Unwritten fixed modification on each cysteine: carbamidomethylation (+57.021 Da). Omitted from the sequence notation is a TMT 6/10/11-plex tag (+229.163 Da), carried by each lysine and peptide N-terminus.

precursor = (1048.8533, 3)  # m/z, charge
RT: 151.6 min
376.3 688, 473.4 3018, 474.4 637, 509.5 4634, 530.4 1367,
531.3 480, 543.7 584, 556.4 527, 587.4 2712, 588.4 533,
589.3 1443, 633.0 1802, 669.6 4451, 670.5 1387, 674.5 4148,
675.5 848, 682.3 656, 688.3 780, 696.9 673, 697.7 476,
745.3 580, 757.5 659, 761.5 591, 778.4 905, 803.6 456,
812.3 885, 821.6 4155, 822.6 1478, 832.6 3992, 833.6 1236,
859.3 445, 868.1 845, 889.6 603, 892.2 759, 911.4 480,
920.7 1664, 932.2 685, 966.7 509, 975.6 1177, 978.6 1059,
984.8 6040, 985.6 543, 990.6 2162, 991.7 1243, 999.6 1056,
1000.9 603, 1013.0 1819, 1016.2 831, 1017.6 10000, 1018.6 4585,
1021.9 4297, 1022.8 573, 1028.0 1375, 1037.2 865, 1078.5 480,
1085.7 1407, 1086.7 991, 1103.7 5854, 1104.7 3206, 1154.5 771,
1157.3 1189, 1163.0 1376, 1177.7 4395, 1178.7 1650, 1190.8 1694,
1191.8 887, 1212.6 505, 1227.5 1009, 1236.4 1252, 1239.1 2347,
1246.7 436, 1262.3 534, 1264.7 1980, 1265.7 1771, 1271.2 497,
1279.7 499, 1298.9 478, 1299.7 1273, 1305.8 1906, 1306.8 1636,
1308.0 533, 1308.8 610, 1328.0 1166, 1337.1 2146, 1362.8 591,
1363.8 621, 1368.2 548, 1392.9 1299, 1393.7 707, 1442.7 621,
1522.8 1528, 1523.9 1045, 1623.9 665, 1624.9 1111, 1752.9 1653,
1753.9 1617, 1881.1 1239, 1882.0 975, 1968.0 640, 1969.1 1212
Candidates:
1. VNLIYGTISDGCTEQSCPVM[Oxidation]SGGPK (0.99)
Formula: C127[13C]8H220N32[15N]2O45S3
Matched intensity: 81%
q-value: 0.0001
From protein: MOB kinase activator 3A (MOB3A, Q96BX8)
Position in protein: 72-96
Species: Homo sapiens
Matched peaks:
  376.3 y1
  473.4 y2
  530.4 y3
  587.4 y4
  674.5 y5
  821.6 y6
  1017.6 y8
  509.5 y8++
  1177.7 y9
  589.3 y9++
  1264.7 y10
  633.0 y10++
  1392.9 y11
  696.9 y11++
  761.5 y12++
  892.2 y14++
  1021.9 y17++
  1157.3 y20++
  556.4 b3
  669.6 b4
  832.6 b5
  889.6 b6
  990.6 b7
  1103.7 b8
  1190.8 b9
  1305.8 b10
  1362.8 b11
  1522.8 b12
  1623.9 b13
  1752.9 b14
  1881.1 b15
  1968.0 b16
  984.8 b16++
  1163.0 b19++
  1236.4 b20++
  1279.7 b21++
  1337.1 b23++
  999.6 y8-H2O
  1246.7 y10-H2O
  1085.7 b8-H2O
  868.1 b14-H2O++
  932.2 b15-H2O++
  975.6 b16-H2O++
  812.3 b13++ or y13++
  920.7 y7 or y15++
  474.4 y2 13C
  531.3 y3 13C
  588.4 y4 13C
  670.5 b4 13C
  675.5 y5 13C
  822.6 y6 13C
  833.6 b5 13C
  991.7 b7 13C
  1018.6 y8 13C
  1104.7 b8 13C
  1178.7 y9 13C
  1191.8 b9 13C
  1265.7 y10 13C
  1306.8 b10 13C
  1363.8 b11 13C
  1393.7 y11 13C
  1523.9 b12 13C
  1753.9 b14 13C
  1882.0 b15 13C

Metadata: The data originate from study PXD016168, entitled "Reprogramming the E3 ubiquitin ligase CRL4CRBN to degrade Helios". The sample originates from Homo sapiens. Experimental condition: run type: fraction series; strain: Jurkat; material: cells; health: T-cell acute lymphoblastic leukemia cell line; time: 4 hours; tmt channels: vehicle (DMSO) x3, ALV1 1 µM, ALV2 1 µM; fraction: 14. enzyme=trypsin. Spectra were recorded on Orbitrap Fusion Lumos using CID fragmentation. Fragment tolerance: 0.5 m/z.